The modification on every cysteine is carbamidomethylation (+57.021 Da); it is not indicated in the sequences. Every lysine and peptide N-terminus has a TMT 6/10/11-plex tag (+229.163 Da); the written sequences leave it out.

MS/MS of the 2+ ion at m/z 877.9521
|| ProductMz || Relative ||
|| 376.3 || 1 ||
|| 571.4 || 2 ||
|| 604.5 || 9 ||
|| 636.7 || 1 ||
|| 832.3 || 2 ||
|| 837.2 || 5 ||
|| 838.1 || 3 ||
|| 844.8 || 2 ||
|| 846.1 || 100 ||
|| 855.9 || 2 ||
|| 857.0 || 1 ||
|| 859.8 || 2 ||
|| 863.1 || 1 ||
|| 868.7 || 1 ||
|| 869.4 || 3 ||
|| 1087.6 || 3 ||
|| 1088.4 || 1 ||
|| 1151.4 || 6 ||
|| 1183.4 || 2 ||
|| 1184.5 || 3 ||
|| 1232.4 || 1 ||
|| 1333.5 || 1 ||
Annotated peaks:
* 376.3 = y1 +K
* 1151.4 = y7
* 604.5 = b3 +QMD
* 832.3 = b5 +NN
Proposed peptides:
- QMDNNWTLM[+15.9949]K: 0.90
Modifications: oxidation on M9 | Chemical formula: C70[13C]8H125N17[15N]2O22S2 | Source protein: Xaa-Pro aminopeptidase 1 (Xpnpep1, Q6P1B1) | Location: 85-94 | Order taken from the database: Q1-D3, W6-M9

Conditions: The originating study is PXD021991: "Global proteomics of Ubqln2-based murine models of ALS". The study covers Homo sapiens and Mus musculus. Proteins were digested with trypsin. Fragmentation was done with CID. Fragments were measured at unit resolution, so match them within 0.5 m/z.